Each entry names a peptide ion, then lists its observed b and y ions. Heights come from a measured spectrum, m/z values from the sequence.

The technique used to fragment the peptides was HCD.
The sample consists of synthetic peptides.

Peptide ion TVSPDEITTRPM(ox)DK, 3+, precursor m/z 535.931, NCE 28
147.113 (1.8) y1
201.123 (17.1) b2
288.155 (3.8) b3
489.258 (1.6) y8++
506.228 (3.2) y4
553.779 (5.0) y9++
611.293 (6.7) y10++
659.819 (29.0) y11++
662.329 (1.8) y5
703.335 (100.0) y12++
752.869 (1.6) y13++
763.377 (2.8) y6
864.424 (7.6) y7
977.508 (2.4) y8
1106.551 (1.3) y9
1221.578 (2.2) y10

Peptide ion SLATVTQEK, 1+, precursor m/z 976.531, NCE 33
147.113 (2.6) y1
201.123 (34.1) b2
272.160 (24.5) b3
276.155 (18.0) y2
373.208 (44.3) b4
404.214 (19.1) y3
472.277 (14.1) b5
505.262 (100.0) y4
573.324 (8.0) b6
604.330 (23.8) y5
705.378 (24.5) y6
776.415 (21.8) y7
830.425 (8.5) b8
889.499 (3.8) y8

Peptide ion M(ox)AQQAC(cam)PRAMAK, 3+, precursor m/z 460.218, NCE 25
147.113 (17.8) y1
218.150 (6.3) y2
219.080 (28.2) b2
337.194 (18.6) y6++
347.138 (14.2) b3
417.210 (24.6) y7++
420.228 (1.4) y4
452.728 (54.9) y8++
475.197 (4.1) b4
515.732 (2.1) b9++
516.758 (75.1) y9++
546.234 (2.2) b5
580.787 (100.0) y10++
616.305 (64.7) y11++
673.381 (13.3) y6
833.412 (3.5) y7
904.449 (6.0) y8
1032.508 (2.5) y9

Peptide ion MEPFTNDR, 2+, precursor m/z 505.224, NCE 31
175.119 (13.7) y1
261.090 (21.3) b2
290.146 (1.6) y2
326.656 (1.8) y5++
375.182 (73.0) y6++
404.189 (5.7) y3
505.237 (48.6) y4
652.305 (44.0) y5
749.358 (100.0) y6
878.400 (4.4) y7

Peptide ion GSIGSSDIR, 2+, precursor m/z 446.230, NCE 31
145.061 (3.9) b2
175.119 (5.1) y1
258.145 (1.6) b3
288.203 (49.7) y2
289.151 (0.2) y5++
315.166 (1.1) b4
374.203 (1.3) y7++
402.198 (0.2) b5
403.230 (1.8) y3
490.262 (5.4) y4
577.294 (17.7) y5
634.315 (100.0) y6
747.400 (9.1) y7

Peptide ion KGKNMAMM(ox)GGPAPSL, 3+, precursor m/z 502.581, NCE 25
132.102 (17.4) y1
186.124 (0.4) b2
219.134 (7.3) y2
316.187 (34.6) y3
381.193 (0.4) b7++
454.711 (0.7) b8++
511.733 (8.9) b10++
559.302 (0.4) b5
560.259 (4.3) b11++
595.778 (100.0) b12++
644.304 (4.5) b13++
687.820 (31.3) b14++
761.380 (1.0) b7
908.415 (0.6) b8
1022.458 (1.3) b10
1190.548 (0.8) b12

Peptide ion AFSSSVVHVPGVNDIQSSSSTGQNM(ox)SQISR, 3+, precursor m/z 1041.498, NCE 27
175.119 (16.2) y1
219.113 (14.2) b2
262.151 (60.5) y2
306.145 (6.7) b3
375.235 (32.7) y3
480.209 (2.8) b5
503.294 (13.4) y4
569.269 (10.5) y10++
579.277 (8.7) b6
584.311 (5.1) b12++
590.326 (29.1) y5
656.302 (6.8) y12++
678.346 (4.1) b7
698.846 (31.9) b14++
699.818 (5.4) y13++
737.361 (17.3) y6
743.334 (4.6) y14++
755.388 (9.3) b15++
807.363 (9.1) y15++
815.405 (31.4) b8
819.418 (17.7) b16++
851.404 (42.8) y7
862.934 (10.8) b17++
863.905 (3.9) y16++
906.450 (2.9) b18++
914.473 (100.0) b9
979.463 (15.9) y8
1011.526 (2.8) b10
1036.484 (72.7) y9
1068.547 (5.8) b11
1105.011 (23.1) y21++
1136.546 (4.7) b23++
1137.532 (41.4) y10
1154.545 (2.6) y22++
1167.616 (24.1) b12
1223.075 (4.8) y23++
1224.564 (42.1) y11
1267.085 (3.5) b25++
1272.609 (3.9) y24++
1281.659 (9.1) b13
1311.596 (35.6) y12
1365.659 (4.5) y26++
1374.630 (3.1) b27++
1396.686 (30.5) b14
1398.628 (27.5) y13
1452.691 (6.0) y28++
1485.660 (42.3) y14
1509.770 (34.9) b15
1613.718 (17.9) y15
1637.828 (13.5) b16
1724.860 (5.1) b17
1811.892 (3.4) b18
1898.924 (2.7) b19

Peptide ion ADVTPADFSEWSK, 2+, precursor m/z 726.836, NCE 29
147.113 (3.4) y1
187.071 (9.0) b2
234.145 (4.5) y2
286.140 (32.5) b3
387.187 (39.4) b4
420.224 (6.7) y3
484.240 (0.6) b5
533.746 (56.8) y9++
549.267 (3.0) y4
555.277 (0.5) b6
584.269 (19.5) y10++
636.299 (5.8) y5
783.367 (8.5) y6
817.373 (0.3) b8
898.394 (10.7) y7
969.431 (9.1) y8
1066.484 (100.0) y9
1167.532 (14.7) y10
1266.600 (1.8) y11

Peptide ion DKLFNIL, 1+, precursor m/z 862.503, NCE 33
132.102 (1.0) y1
244.129 (73.0) b2
245.186 (20.7) y2
357.213 (100.0) b3
359.229 (5.0) y3
504.282 (97.0) b4
506.297 (9.2) y4
618.325 (36.2) b5
731.409 (50.9) b6
747.476 (3.7) y6